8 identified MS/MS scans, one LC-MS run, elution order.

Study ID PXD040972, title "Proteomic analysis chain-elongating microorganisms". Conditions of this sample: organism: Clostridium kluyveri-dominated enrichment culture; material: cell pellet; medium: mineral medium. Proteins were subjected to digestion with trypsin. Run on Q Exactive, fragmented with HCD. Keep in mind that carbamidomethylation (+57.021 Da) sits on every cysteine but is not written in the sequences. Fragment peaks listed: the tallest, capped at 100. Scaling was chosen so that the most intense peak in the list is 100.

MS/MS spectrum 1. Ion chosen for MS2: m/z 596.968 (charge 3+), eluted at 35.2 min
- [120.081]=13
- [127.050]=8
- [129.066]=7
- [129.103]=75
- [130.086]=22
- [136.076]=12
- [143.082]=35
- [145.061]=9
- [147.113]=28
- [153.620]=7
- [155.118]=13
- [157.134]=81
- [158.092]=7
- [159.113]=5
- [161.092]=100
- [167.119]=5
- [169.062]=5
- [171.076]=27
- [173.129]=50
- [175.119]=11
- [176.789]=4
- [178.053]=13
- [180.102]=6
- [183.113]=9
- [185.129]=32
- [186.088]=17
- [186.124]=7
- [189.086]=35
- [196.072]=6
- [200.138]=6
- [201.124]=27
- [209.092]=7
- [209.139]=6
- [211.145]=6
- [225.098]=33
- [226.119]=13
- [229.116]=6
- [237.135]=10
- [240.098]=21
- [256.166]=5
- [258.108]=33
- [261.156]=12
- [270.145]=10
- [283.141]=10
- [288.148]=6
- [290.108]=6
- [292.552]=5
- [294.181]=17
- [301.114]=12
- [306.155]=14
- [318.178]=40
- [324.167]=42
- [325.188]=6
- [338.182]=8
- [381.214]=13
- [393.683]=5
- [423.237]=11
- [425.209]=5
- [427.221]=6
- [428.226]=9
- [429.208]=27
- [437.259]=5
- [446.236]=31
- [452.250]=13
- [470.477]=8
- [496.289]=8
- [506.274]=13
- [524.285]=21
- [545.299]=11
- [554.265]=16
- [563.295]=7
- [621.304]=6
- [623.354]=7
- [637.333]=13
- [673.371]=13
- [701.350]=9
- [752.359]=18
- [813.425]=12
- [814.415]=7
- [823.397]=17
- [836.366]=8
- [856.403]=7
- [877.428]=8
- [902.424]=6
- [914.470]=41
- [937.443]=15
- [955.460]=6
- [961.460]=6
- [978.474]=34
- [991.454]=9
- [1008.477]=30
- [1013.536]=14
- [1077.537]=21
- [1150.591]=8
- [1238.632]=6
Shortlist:
1. TSSIVSHVTGM(ox)QVQGNK 0.99
Modified residues: oxidation on M11; Backbone bonds with an ion: 10 of 16; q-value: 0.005; Residues the ladder does not order: T1-S2, S3-H7, G10-M11
Fragment annotation: 161.092 (a2); 129.103 (y1-18); 324.167 (internal VSH); 914.470 (y9-64); 318.178 (y3); 189.086 (b2); 978.474 (y9); 258.108 (b3-18); 446.236 (y4); 147.113 (y1); 171.076 (b2-18); 429.208 (y4-17); 130.086 (y1-17); 1077.537 (y10); 306.155 (internal VSH-18); 1013.536 (y10-64); 673.371 (y6); 813.425 (y8-64); 261.156 (y2); 545.299 (y5); 423.237 (internal VSHV); 428.226 (y4-18); 1150.591 (y11-64); 338.182 (internal HVT); 877.428 (y8)

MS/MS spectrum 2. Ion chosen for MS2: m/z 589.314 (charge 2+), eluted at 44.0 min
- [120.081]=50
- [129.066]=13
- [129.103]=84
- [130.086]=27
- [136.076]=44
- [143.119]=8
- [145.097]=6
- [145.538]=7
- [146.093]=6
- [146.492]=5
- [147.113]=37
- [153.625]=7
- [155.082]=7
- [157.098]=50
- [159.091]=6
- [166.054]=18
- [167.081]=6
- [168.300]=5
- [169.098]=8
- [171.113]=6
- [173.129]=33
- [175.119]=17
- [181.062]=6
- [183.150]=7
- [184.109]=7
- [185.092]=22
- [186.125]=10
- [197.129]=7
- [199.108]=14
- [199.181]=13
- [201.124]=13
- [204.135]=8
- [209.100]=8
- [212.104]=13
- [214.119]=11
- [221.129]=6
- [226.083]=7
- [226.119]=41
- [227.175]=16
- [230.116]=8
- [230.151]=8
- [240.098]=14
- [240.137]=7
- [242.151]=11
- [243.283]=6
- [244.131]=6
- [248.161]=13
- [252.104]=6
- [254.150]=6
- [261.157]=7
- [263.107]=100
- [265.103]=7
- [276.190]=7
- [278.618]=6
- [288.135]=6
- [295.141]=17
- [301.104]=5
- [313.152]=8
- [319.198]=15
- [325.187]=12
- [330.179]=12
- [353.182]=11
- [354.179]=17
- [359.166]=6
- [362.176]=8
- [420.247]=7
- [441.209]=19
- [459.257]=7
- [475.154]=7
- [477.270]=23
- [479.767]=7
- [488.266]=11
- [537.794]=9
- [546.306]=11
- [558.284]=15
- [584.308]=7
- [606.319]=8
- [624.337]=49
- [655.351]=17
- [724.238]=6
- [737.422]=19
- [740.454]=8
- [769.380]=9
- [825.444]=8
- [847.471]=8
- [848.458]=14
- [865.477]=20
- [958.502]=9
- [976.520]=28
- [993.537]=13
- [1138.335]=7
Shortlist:
1. SPQQIFGTATK 0.99
Modified residues: none; Backbone bonds with an ion: 9 of 10; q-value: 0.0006; Residues the ladder does not order: S1-P2
Fragment annotation: 129.103 (y1-18); 120.081 (imm F); 157.098 (a2); 624.337 (y6); 147.113 (y1); 976.520 (y9-17); 130.086 (y1-17); 477.270 (y5); 185.092 (b2); 865.477 (y8); 441.209 (b4); 737.422 (y7); 354.179 (internal PQQ); 295.141 (b3-18); 319.198 (y3); 848.458 (y8-17); 248.161 (y2); 212.104 (internal GTA-18); 993.537 (y9); 488.266 (y9-18^2); 847.471 (y8-18); 313.152 (b3); 230.151 (y2-18); 230.116 (internal GTA); 420.247 (y4); 459.257 (y5-18); 167.081 (b2-18)

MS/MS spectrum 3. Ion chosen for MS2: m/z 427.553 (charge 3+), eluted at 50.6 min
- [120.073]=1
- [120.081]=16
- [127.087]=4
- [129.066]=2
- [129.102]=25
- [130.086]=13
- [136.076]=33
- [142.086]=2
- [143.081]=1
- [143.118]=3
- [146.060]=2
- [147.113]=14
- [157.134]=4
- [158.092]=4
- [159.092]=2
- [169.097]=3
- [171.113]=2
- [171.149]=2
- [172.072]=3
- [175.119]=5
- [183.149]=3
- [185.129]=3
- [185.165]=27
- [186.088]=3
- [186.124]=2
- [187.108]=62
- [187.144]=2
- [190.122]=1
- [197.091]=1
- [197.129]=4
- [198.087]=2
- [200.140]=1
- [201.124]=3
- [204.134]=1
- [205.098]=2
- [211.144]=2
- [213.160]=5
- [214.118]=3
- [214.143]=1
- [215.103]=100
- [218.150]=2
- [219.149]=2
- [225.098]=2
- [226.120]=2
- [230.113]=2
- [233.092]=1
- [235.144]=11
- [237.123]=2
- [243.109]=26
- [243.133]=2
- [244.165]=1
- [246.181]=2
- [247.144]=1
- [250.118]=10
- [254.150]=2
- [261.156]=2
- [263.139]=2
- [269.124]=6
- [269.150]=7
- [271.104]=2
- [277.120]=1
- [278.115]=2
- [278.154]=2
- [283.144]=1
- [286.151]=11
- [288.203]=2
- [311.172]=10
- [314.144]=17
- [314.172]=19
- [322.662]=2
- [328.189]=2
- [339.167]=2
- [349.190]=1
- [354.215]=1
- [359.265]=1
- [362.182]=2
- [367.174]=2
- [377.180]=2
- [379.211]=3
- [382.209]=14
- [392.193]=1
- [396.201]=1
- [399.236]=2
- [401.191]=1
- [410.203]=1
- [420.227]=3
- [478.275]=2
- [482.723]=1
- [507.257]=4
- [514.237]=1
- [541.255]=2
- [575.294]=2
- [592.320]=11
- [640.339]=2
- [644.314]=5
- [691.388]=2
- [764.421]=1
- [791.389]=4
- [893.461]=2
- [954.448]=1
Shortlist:
1. LVNYFHSAAMK 0.99
Modified residues: none; Backbone bonds with an ion: 9 of 10; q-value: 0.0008; Residues the ladder does not order: L1-V2
Fragment annotation: 136.076 (imm Y); 185.165 (a2); 129.102 (y1-18); 314.144 (y6-17^2); 120.081 (imm F); 147.113 (y1); 130.086 (y1-17); 213.160 (b2); 644.314 (y6); 791.389 (y7); 507.257 (y5); 420.227 (y4); 367.174 (internal HSAA); 278.154 (y2); 230.113 (internal SAA); 377.180 (internal VNY); 322.662 (y6^2); 396.201 (y7^2); 954.448 (y8); 349.190 (y3)

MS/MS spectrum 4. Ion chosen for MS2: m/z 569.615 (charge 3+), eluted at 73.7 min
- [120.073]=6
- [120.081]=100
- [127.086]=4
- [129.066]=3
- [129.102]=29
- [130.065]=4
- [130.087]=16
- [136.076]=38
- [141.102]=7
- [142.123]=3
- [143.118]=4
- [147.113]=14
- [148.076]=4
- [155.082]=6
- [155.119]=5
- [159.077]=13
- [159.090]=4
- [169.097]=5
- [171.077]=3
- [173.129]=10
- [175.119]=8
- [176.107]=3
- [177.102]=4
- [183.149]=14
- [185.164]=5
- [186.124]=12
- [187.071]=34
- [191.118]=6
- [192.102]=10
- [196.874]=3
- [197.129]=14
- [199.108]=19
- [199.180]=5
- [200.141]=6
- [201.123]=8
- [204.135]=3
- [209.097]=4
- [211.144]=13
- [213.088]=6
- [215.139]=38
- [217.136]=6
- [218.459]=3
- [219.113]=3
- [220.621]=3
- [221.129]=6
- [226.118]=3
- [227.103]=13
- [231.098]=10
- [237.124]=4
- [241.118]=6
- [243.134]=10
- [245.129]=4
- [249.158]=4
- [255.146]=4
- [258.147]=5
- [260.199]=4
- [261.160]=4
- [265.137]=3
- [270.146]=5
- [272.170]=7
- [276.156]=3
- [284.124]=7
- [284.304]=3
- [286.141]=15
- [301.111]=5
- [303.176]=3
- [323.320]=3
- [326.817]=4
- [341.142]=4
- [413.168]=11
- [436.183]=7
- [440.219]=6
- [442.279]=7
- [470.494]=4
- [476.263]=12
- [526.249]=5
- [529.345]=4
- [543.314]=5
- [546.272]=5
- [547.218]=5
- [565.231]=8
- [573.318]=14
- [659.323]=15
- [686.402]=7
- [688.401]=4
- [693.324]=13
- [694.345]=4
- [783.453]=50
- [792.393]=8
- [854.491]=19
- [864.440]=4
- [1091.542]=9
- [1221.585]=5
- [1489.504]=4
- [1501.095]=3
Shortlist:
1. ELFPEGELVKECEK 0.99
Modified residues: only the fixed ones; Backbone bonds with an ion: 9 of 13; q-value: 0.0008; Residues the ladder does not order: E1-L2, P4-E5, G6-L8
Fragment annotation: 120.081 (imm F); 215.139 (a2); 129.102 (y1-18); 130.087 (y1-17); 659.323 (y11^2); 147.113 (y1); 693.324 (y5); 413.168 (internal PEGE); 243.134 (b2); 1091.542 (y9); 565.231 (y4); 792.393 (y6); 436.183 (y3); 284.124 (internal PEG); 526.249 (internal PEGEL); 258.147 (y2-18); 546.272 (y9^2); 547.218 (y4-18); 276.156 (y2)

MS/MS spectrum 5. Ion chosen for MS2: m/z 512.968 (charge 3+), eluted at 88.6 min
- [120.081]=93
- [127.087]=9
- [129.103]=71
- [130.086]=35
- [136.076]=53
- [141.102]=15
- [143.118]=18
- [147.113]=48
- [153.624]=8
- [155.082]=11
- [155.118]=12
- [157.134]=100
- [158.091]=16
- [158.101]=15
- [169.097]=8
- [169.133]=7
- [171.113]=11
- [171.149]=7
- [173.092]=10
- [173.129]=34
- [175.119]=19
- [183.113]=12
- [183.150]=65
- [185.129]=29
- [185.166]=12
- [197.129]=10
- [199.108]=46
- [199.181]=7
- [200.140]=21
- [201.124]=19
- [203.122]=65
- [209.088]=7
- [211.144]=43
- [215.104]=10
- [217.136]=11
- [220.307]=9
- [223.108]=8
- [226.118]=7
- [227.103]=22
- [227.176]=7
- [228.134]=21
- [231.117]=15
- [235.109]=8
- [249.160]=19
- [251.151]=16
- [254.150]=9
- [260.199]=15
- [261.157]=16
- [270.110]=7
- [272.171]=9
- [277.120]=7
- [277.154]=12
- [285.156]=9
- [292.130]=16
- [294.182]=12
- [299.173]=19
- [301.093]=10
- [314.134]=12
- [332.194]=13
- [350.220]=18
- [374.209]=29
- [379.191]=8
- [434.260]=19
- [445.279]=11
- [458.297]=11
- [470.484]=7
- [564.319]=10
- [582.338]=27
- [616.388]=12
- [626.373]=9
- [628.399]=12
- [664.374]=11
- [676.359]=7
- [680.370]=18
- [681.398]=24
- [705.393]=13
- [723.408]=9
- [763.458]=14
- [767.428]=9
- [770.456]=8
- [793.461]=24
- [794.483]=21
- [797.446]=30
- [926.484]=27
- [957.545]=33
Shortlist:
1. ALNAPLYIVHLANK 0.99
Modified residues: none; Backbone bonds with an ion: 7 of 13; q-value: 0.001; Residues the ladder does not order: A1-L2, A4-V9
Fragment annotation: 157.134 (a2); 129.103 (y1-18); 136.076 (imm Y); 147.113 (y1); 130.086 (y1-17); 374.209 (internal PLY); 185.129 (b2); 582.338 (y5); 299.173 (b3); 350.220 (internal IVH); 261.157 (y2); 332.194 (y3); 445.279 (y4); 664.374 (y6-17)

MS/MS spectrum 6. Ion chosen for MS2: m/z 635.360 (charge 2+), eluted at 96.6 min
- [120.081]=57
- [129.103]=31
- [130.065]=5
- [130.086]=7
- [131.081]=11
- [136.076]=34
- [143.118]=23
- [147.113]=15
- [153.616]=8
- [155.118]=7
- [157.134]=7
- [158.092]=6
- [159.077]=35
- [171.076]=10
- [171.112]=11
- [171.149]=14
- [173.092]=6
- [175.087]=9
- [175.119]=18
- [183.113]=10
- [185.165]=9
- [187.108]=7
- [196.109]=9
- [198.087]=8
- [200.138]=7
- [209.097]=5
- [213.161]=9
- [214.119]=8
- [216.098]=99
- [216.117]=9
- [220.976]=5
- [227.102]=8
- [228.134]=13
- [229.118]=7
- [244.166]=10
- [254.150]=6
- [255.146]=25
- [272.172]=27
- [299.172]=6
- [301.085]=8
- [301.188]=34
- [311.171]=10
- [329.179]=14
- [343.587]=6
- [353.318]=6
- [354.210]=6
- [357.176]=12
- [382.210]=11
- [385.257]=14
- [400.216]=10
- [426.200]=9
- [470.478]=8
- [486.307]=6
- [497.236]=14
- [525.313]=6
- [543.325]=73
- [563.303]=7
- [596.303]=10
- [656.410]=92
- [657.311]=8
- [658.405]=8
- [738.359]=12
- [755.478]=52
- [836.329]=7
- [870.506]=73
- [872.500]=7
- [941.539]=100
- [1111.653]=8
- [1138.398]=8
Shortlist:
1. TGGLADVIGTLPR 0.99
Modified residues: none; Backbone bonds with an ion: 11 of 12; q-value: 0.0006; Residues the ladder does not order: T1-G2
Fragment annotation: 941.539 (y9); 216.098 (b3); 656.410 (y6); 543.325 (y5); 870.506 (y8); 755.478 (y7); 159.077 (b2); 301.188 (a4); 272.172 (y2); 255.146 (y2-17); 143.118 (internal GL-28); 175.119 (y1); 497.236 (b6-18); 329.179 (b4); 385.257 (y3); 228.134 (internal GGL); 357.176 (internal GLAD); 382.210 (b5-18); 171.112 (internal GL); 131.081 (a2); 311.171 (b4-18); 596.303 (b7-18); 400.216 (b5); 213.161 (internal VI); 185.165 (internal VI-28); 1111.653 (y11); 198.087 (b3-18); 299.172 (internal GGLA); 525.313 (y5-18); 158.092 (y1-17); 486.307 (y4)

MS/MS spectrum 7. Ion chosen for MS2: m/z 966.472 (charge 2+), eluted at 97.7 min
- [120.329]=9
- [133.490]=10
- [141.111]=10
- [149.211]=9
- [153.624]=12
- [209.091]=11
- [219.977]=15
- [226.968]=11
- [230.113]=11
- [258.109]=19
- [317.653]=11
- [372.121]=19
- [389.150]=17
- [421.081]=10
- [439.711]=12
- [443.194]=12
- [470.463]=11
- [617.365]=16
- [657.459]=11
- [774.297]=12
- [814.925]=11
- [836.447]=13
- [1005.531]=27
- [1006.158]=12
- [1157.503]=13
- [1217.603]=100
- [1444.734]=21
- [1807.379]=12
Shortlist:
1. QEMVNLPDSSVDESLIR 0.90
Modified residues: none; Backbone bonds with an ion: 6 of 16; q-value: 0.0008; Residues the ladder does not order: Q1-E2, N5-L6, P7-D8, S9-D12, E13-R17
Fragment annotation: 1217.603 (y11); 1005.531 (y9); 1444.734 (y13); 372.121 (b3-17); 258.109 (b2); 389.150 (b3); 617.365 (y5); 230.113 (a2)

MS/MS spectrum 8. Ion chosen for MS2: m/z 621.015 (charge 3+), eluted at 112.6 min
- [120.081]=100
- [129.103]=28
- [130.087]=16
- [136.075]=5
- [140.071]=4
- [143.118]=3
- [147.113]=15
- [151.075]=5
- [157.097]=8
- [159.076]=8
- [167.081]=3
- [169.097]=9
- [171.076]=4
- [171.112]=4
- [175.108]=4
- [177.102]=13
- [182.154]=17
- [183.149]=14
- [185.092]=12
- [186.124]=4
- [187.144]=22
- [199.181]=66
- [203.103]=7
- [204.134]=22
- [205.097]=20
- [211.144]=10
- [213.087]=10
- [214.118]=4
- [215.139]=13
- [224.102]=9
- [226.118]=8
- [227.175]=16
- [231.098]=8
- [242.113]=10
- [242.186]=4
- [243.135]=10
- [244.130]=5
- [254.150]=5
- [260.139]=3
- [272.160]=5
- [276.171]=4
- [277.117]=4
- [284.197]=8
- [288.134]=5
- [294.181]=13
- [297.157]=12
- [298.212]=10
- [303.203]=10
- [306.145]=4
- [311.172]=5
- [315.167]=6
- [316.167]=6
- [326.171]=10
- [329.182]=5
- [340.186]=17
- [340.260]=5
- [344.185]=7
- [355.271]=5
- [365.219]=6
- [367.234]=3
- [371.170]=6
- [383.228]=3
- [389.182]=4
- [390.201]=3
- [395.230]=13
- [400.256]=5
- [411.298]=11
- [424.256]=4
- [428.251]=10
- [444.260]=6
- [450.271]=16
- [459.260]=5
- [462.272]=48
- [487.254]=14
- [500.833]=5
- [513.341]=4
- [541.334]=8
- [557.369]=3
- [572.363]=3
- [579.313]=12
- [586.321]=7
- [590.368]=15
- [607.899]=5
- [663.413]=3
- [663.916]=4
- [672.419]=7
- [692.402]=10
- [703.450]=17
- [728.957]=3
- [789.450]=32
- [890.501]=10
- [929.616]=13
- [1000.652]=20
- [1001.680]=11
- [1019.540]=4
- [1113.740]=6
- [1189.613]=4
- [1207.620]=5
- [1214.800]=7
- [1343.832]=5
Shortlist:
1. LIGVSALSTETPLEFVGK 0.99
Modified residues: none; Backbone bonds with an ion: 13 of 17; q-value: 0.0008; Residues the ladder does not order: V4-A6, S8-T9
Fragment annotation: 120.081 (imm F); 199.181 (a2); 789.450 (y7); 129.103 (y1-18); 204.134 (y2); 340.186 (internal PLE); 130.087 (y1-17); 450.271 (y4); 227.175 (b2); 147.113 (y1); 487.254 (internal PLEF); 395.230 (y7^2); 579.313 (y5); 303.203 (y3); 890.501 (y8); 692.402 (y6); 541.334 (b6); 284.197 (b3); 226.118 (internal GVS-18); 586.321 (internal PLEFV); 315.167 (internal GVSA); 1207.620 (y11); 254.150 (internal SAL-18); 244.130 (internal GVS); 272.160 (internal SAL); 1019.540 (y9); 186.124 (y2-18); 1189.613 (y11-18); 513.341 (a6); 390.201 (internal LEF)